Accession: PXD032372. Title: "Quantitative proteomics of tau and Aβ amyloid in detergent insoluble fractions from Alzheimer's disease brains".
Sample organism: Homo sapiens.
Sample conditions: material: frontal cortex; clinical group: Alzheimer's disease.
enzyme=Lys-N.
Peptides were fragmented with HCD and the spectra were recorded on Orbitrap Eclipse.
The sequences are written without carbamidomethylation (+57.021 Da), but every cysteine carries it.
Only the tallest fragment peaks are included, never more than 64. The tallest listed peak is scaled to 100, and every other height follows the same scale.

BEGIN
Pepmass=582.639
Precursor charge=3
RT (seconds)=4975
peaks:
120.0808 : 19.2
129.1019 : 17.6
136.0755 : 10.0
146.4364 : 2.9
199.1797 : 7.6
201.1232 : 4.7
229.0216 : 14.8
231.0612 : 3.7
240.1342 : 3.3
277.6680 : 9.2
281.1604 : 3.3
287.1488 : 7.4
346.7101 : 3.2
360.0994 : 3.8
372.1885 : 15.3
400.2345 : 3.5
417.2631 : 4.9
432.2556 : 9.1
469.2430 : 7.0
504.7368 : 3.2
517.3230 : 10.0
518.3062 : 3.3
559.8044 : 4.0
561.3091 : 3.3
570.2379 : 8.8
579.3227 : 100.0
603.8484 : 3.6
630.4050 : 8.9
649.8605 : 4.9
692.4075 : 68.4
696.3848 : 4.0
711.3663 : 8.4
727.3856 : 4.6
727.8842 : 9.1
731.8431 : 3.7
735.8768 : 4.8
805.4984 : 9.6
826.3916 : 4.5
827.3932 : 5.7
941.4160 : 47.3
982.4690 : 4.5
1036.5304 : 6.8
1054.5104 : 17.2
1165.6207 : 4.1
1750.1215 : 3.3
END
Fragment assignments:
  120.0808 imm(F)
  231.0612 int DD
  240.1342 b2-H2O
  281.1604 y5-H2O 2+
  346.7101 y6 2+
  372.1885 b3
  417.2631 int IFR
  432.2556 y4
  469.2430 b4
  561.3091 y5-H2O
  570.2379 int PIEDD
  579.3227 y5
  692.4075 y6
  711.3663 b6
  735.8768 b12 2+
  805.4984 y7
  826.3916 b7
  941.4160 b8
  1054.5104 b9
Proposed peptide: KENPIEDDLIFRVGT (firm)
Calculated monoisotopic mass: 1744.8996 Da; Cleavages seen: 9 of 14; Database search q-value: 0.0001; Source protein: Tripartite motif-containing protein 2 (TRIM2, Q9C040); Protein positions: 464-478; Species: Homo sapiens; Residues the ladder does not order: K1-N3, I5-E6, V13-T15